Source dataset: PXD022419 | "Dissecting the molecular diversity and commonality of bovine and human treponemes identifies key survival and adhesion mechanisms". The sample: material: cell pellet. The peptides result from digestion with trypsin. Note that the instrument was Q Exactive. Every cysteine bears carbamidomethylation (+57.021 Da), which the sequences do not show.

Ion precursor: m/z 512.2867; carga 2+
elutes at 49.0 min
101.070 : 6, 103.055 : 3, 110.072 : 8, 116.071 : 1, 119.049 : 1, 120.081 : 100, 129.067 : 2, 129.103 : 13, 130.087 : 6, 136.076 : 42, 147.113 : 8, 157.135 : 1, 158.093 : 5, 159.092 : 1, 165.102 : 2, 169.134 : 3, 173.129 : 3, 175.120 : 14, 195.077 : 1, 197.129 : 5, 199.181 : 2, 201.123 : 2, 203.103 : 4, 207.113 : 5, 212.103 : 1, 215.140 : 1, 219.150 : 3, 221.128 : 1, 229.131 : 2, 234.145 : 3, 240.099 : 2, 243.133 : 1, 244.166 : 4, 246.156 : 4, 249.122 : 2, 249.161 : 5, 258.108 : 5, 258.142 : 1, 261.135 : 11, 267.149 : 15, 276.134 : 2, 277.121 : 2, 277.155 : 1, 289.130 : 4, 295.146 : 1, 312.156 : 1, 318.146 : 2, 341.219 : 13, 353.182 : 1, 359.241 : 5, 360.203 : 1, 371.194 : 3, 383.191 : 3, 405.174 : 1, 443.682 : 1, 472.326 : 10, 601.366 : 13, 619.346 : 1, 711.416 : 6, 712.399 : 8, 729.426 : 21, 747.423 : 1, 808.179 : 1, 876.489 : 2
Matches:
1) FFQEIIAR [0.99]
Mods: none
Elemental formula: C49H74N12O12
Error: +3.8 ppm
Matched intensity: 56%
Cleavages seen: 7 of 7
Source protein: RNA methyltransferase, TrmH family, group 1 (HMPREF9195_00835, A0AA87TFA7)
Observed mass: 1022.559 Da
Stretches of unproven order: none
Interpreted peaks: 101.07 (imm Q); 120.08 (imm F); 158.09 (y1-NH3); 175.12 (y1); 215.14 (internal-EI-CO); 229.13 (y2-NH3); 240.10 (internal-QE-H2O); 243.13 (internal-EI); 246.16 (y2); 258.11 (internal-QE); 267.15 (a2); 276.13 (internal-FQ); 295.15 (b2); 353.18 (internal-QEI-H2O); 359.24 (y3); 371.19 (internal-QEI); 405.17 (internal-FQE); 472.33 (y4); 601.37 (y5); 711.42 (y6-H2O); 712.40 (y6-NH3); 729.43 (y6); 876.49 (y7)